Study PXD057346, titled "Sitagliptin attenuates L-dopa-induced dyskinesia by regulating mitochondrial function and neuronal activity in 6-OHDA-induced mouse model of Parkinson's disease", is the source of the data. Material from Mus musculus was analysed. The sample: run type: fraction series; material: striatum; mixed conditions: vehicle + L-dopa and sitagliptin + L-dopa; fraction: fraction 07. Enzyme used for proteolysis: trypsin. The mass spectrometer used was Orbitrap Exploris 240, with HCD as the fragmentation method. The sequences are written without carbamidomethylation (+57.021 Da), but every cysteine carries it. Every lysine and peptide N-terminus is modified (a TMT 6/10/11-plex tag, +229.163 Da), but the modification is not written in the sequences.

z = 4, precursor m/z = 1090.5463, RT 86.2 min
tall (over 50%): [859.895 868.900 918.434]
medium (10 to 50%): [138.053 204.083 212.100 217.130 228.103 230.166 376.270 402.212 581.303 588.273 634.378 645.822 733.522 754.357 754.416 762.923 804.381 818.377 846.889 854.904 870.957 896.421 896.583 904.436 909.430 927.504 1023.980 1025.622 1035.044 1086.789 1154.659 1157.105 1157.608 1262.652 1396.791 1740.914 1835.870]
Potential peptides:
  GDADTKDESEETVPNPFSQLTDQELEEYKK	high, 99%
Calculated monoisotopic mass: 4358.2101 Da; Protein: Beta-adducin (Add2, Q9QYB8); Protein positions: 541-570; Neutral mass: 4358.156 Da
Labelled peaks:
  868.900 b12 2+
  918.434 b13 2+
  859.895 b12-H2O 2+
  230.166 intact tag
  212.100 int(PN)
  818.377 b11 2+
  581.303 b7 2+
  909.430 b13-H2O 2+
  1023.980 b15 2+
  1157.608 y15 2+ isotope
  376.270 y1
  588.273 b4
  870.957 y10 2+
  645.822 b8 2+
  1154.659 y5
  762.923 y8 2+
  1262.652 y17 2+
  634.378 y6 2+
  927.504 y11 2+
  1035.044 y13 2+
  1025.622 y4
  733.522 y2
  896.583 y3
  1157.105 y15 2+
  402.212 b2
  1740.914 y10
  754.416 y8-NH3 2+
  1396.791 y7
  1835.870 b13